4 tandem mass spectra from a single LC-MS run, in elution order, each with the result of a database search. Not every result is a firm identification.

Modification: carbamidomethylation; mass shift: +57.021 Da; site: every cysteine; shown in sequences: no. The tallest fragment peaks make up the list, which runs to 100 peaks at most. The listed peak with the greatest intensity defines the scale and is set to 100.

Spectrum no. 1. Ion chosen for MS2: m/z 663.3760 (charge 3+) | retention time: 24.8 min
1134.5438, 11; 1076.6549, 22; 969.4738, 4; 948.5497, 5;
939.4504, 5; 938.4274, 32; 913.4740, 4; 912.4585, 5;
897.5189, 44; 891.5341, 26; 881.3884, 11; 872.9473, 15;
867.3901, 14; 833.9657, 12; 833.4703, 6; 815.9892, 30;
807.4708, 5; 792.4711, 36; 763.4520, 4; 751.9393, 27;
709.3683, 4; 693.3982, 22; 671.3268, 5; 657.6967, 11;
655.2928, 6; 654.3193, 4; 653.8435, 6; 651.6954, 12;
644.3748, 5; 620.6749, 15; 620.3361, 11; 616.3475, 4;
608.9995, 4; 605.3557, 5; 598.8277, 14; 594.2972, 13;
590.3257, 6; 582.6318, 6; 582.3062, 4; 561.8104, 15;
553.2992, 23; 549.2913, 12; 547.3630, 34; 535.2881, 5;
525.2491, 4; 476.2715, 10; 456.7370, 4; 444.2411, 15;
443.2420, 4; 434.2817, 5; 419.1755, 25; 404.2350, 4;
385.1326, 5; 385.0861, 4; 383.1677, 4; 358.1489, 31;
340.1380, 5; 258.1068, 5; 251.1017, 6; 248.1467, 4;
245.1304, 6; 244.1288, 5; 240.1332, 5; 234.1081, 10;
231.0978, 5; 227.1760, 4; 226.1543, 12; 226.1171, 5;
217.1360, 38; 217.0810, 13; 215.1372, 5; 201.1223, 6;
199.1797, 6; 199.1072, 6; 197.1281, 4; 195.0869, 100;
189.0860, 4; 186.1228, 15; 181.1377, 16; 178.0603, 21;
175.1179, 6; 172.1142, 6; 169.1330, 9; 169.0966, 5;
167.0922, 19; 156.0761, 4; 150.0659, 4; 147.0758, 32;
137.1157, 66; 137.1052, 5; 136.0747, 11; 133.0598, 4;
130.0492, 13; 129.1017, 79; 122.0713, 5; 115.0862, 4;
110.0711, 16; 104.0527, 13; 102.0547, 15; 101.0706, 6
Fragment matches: 101.0706: Q immonium | 110.0711: H immonium | 129.1017: y1-H2O | 136.0747: Y immonium | 167.0922: a2 | 195.0869: b2 | 340.1380: b3-H2O | 358.1489: b3 | 456.7370: b8^2 | 525.2491: b5-H2O | 549.2913: b10^2 | 598.8277: b11^2 | 657.6967: precursor-NH3^3 | 671.3268: b6 | 693.3982: y5 | 751.9393: y13^2 | 792.4711: y6 | 807.4708: y14-NH3^2 | 815.9892: y14^2 | 891.5341: y7 | 897.5189: y15^2 | 912.4585: b8 | 969.4738: b9 | 1076.6549: y9
Plausible peptides:
1. GHYKGQQIGKVVQVYRK, probability 0.99

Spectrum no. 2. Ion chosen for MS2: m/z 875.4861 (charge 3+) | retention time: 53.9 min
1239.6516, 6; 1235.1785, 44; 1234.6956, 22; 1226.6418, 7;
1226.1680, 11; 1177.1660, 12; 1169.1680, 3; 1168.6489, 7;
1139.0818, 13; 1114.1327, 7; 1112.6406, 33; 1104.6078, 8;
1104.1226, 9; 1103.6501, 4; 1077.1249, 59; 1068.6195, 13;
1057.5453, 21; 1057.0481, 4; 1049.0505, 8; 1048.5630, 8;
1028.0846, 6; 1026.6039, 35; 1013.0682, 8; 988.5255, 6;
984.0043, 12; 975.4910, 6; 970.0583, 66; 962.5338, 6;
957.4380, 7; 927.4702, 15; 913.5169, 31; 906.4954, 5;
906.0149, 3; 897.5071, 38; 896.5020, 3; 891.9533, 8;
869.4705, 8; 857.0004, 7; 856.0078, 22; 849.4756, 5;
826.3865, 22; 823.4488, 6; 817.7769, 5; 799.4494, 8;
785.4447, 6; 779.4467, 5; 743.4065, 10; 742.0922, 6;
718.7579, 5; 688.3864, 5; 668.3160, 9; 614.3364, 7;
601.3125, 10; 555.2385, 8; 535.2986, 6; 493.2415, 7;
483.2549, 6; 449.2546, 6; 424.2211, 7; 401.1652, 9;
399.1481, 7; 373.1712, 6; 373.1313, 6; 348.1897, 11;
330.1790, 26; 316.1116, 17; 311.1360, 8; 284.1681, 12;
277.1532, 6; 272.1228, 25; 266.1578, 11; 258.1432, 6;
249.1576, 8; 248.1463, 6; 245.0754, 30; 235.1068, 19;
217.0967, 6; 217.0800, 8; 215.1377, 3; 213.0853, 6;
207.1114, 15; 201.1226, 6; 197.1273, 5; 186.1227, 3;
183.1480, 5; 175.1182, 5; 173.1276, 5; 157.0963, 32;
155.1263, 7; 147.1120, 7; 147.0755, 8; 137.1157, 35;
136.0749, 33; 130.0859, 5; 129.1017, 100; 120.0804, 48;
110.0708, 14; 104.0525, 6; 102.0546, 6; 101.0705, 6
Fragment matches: 101.0705: Q immonium | 102.0546: E immonium | 129.1017: a2 | 130.0859: y1-NH3 | 147.1120: y1 | 157.0963: b2 | 197.1273: TI-H2O internal | 215.1377: TI internal | 217.0800: DE-CO internal | 245.0754: DE internal | 272.1228: b3 | 316.1116: DEA internal | 373.1712: a4 | 401.1652: b4 | 555.2385: b6-H2O | 668.3160: b7-H2O | 823.4488: y21^3 | 856.0078: y14^2 | 913.5169: y15^2 | 970.0583: y16^2 | 1026.6039: y17^2 | 1068.6195: y18-NH3^2 | 1077.1249: y18^2 | 1104.1226: y19-NH3^2 | 1112.6406: y19^2 | 1168.6489: y20-NH3^2 | 1177.1660: y20^2 | 1226.1680: y21-NH3^2
Plausible peptides:
1. GVDEATIIDILTKRNNAQRQQIK, probability 0.90

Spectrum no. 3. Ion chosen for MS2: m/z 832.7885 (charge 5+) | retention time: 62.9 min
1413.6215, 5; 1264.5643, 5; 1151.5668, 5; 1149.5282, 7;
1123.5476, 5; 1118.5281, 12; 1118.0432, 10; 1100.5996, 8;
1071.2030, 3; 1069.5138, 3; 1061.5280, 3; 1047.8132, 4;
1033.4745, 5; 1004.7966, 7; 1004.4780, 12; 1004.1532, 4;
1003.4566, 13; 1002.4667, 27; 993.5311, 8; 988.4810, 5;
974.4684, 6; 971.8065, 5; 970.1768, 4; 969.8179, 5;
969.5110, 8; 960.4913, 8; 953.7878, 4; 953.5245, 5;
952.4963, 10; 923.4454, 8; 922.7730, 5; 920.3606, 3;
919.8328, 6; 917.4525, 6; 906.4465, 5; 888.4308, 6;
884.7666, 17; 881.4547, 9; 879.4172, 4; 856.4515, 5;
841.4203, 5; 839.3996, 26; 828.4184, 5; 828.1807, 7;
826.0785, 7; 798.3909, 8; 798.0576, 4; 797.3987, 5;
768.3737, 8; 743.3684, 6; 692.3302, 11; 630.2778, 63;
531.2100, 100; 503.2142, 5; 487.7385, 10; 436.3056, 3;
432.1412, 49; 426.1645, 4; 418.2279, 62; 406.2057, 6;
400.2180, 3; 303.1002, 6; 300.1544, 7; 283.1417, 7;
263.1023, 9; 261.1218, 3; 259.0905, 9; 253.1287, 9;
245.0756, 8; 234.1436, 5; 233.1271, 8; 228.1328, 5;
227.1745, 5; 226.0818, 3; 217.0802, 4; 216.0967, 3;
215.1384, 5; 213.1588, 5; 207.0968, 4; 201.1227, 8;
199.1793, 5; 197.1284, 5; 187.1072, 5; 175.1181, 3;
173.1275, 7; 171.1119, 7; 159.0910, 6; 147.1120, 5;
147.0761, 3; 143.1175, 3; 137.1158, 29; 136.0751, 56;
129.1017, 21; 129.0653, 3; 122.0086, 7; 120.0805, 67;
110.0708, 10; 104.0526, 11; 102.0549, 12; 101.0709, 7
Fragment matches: 102.0549: E immonium | 110.0708: H immonium | 120.0805: F immonium | 129.1017: y1-H2O | 136.0751: Y immonium | 147.1120: y1 | 234.1436: y2 | 400.2180: y4-H2O | 418.2279: y4 | 426.1645: DFY internal | 692.3302: b6 | 798.3909: y21^3 | 839.3996: b7 | 879.4172: y16-NH3^2 | 974.4684: a8 | 1002.4667: b8 | 1004.4780: y26^3 | 1033.4745: y10 | 1123.5476: y20^2 | 1149.5282: b9 | 1264.5643: b10
Plausible peptides:
1. SGYRIDFYFDENPYFEN[Deamidated]KVLSKEFHLNESGDPSSK, probability 0.60
2. SGYRIDFYFDEN[Deamidated]PYFENKVLSKEFHLNESGDPSSK, probability 0.20
3. SGYRIDFYFDENPYFENKVLSKEFHLN[Deamidated]ESGDPSSK, probability 0.05
The site of the modification is ambiguous.

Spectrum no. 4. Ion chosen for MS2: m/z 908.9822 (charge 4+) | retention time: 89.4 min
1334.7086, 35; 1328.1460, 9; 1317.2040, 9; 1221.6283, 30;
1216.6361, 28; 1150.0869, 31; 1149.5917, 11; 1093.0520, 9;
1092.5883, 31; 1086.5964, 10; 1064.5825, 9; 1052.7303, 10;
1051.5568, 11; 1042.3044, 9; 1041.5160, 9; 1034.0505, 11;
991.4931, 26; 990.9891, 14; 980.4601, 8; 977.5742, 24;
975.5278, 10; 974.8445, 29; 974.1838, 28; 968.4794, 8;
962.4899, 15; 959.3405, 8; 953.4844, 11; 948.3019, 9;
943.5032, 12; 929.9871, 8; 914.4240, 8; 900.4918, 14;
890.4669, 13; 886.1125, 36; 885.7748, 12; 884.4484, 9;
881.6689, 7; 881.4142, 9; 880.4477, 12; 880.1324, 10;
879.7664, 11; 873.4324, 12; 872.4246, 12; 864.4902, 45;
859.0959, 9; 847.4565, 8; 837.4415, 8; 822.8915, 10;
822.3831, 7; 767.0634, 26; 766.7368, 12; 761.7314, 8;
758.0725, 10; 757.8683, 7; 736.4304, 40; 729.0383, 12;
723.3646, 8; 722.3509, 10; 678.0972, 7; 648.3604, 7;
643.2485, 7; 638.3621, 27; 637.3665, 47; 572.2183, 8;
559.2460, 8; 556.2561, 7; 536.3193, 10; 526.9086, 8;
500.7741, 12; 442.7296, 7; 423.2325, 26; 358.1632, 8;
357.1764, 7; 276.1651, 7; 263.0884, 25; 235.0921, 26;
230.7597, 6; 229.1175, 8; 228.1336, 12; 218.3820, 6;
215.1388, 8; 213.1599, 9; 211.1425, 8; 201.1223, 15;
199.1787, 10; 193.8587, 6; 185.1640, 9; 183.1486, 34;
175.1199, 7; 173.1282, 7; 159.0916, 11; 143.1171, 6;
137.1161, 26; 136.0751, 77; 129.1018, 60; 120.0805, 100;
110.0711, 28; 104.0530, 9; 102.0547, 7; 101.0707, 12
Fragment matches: 101.0707: Q immonium | 102.0547: E immonium | 120.0805: F immonium | 175.1199: y1 | 276.1651: y2 | 357.1764: DIQ internal | 423.2325: y3 | 442.7296: b8-NH3^2 | 500.7741: b9^2 | 536.3193: y4 | 559.2460: b5 | 637.3665: y5 | 722.3509: b13^2 | 729.0383: b20^3 | 736.4304: y6 | 757.8683: b14^2 | 766.7368: b21^3 | 822.3831: b15^2 | 822.8915: b15^2 13C | 847.4565: b23^3 | 864.4902: y7 | 884.4484: b8-NH3 | 885.7748: b24^3 | 886.1125: b24^3 13C | 977.5742: y8 | 1086.5964: y19-NH3^2 | 1092.5883: y9 | 1093.0520: b20^2 | 1149.5917: b21^2 | 1150.0869: b21^2 13C | 1216.6361: y21^2 | 1221.6283: y10 | 1328.1460: b24^2 | 1334.7086: y11
Plausible peptides:
1. RDTGEKLTVAENEAETKLQAILEDIQVTLFTR isolated at M+1, probability 0.90

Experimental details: The biological source of the sample is Homo sapiens. Recorded for this sample: material: cell lysate; method: SILAC, Q Exactive; silac pair: MCF-10A vs MCF-7. Digestion enzyme: trypsin. The data were collected using HCD fragmentation.